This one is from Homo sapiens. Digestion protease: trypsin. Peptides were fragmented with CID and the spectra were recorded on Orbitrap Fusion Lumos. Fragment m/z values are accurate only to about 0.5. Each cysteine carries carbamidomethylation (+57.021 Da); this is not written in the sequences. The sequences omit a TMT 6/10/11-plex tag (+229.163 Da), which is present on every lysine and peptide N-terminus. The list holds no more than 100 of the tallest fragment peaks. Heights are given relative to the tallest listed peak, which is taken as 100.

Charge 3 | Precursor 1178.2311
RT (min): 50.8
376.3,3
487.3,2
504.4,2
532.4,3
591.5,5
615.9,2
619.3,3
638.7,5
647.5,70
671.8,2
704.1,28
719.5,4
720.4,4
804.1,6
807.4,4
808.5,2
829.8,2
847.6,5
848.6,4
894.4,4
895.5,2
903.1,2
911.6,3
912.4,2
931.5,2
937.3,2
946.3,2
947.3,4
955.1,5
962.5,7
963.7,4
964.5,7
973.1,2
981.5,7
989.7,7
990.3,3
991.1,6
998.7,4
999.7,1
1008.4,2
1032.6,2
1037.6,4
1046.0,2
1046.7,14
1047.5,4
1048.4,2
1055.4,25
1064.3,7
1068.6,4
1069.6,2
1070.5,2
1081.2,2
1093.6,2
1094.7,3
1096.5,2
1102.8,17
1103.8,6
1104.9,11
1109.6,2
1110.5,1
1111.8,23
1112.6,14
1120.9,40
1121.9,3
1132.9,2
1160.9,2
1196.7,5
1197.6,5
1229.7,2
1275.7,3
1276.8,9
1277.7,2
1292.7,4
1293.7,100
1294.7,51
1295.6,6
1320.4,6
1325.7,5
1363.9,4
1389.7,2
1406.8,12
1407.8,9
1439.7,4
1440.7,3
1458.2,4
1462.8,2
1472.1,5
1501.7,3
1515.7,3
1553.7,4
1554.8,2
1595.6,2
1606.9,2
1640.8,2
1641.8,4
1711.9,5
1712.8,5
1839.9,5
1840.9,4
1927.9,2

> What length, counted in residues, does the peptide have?
It has 29 residues.

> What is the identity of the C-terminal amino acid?
K, that is, lysine.

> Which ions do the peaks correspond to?
591.5 y3; 719.5 y4; 962.5 y6; 1109.6 y7; 1293.7 y9; 647.5 y9²⁺; 1406.8 y10; 704.1 y10²⁺; 804.1 y12²⁺; 1104.9 y18²⁺; 1276.8 y21²⁺; 1320.4 y22²⁺; 1363.9 y23²⁺; 532.4 b3; 619.3 b4; 720.4 b5; 807.4 b6; 894.4 b7; 981.5 b8; 1068.6 b9; 1325.7 b11; 1439.7 b12; 1553.7 b13; 1640.8 b14; 1711.9 b15; 1839.9 b16; 1120.9 b20²⁺; 1275.7 y9-H2O; 1055.4 b19-H2O²⁺; 1111.8 b20-H2O²⁺; 808.5 b6 M+1; 895.5 b7 M+1; 1069.6 b9 M+1; 1110.5 y7 M+1; 1294.7 y9 M+1; 1440.7 b12 M+1; 1554.8 b13 M+1; 1712.8 b15 M+1; 1840.9 b16 M+1

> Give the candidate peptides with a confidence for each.
1. SSQSTSSSSQENNSAQSSLLPSM(ox)NEQSQK [99%]

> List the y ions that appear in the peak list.
y3, y4, y6, y7, y9, y10, y12, y18, y21, y22 and y23.

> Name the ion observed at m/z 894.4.
The ion at m/z 894.4 is b7, corresponding to the first 7 residues (SSQSTSS), charge 1+.

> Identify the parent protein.
Transcription termination factor 3, mitochondrial (MTERF3, Q96E29), residues 69 to 97.

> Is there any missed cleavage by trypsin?
None were missed.